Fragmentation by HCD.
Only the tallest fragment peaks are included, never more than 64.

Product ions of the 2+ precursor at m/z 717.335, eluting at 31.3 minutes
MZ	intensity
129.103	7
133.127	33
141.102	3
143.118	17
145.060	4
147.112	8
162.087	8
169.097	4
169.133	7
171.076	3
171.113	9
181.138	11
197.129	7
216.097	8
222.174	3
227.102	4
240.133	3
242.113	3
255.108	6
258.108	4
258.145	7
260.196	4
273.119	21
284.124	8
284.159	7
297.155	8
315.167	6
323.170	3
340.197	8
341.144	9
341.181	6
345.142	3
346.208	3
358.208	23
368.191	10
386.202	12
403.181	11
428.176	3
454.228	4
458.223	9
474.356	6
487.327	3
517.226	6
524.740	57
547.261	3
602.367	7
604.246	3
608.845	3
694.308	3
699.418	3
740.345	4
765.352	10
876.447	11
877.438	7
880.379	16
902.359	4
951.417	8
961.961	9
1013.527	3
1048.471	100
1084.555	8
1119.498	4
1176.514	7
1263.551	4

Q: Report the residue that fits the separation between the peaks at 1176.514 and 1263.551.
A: Between the peaks lies a gap of 87.037, matching serine (S), for which the residue mass is 87.032.

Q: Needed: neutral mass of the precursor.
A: (m/z − 1.00728) × 2 = 1432.655 Da.

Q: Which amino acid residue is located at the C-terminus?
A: Lysine, i.e. K.

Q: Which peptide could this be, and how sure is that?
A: GLSGAPADAC(+57.02)STAQK (secure)

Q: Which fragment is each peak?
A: y1 +K (147.11), y3 +AQ (346.21), y6 +C(+57.02)ST (694.31), y7 +A (765.35), y8 +D (880.38), y9 +A (951.42), y10 +P (1048.47), y10(2+) (524.74), y11 +A (1119.50), y12 +G (1176.51), y13 +S (1263.55), b2 +GL (171.11), b3 +S (258.15), b4 +G (315.17), b5 +A (386.20), b9 (740.35), y1-H2O (129.10), b3-H2O (240.13), b4-H2O (297.16), b5-H2O (368.19), a2 (143.12), a5 (358.21), internal AP-CO (141.10), internal SG (145.06), internal AP (169.10), internal SGA (216.10), internal ADA (258.11), internal PAD (284.12)

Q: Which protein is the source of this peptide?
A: N-acylneuraminate cytidylyltransferase (CMAS, Q8NFW8), residues 385 to 399.

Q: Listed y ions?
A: y1, y3, y6, y7, y8, y9, y10, y11, y12 and y13.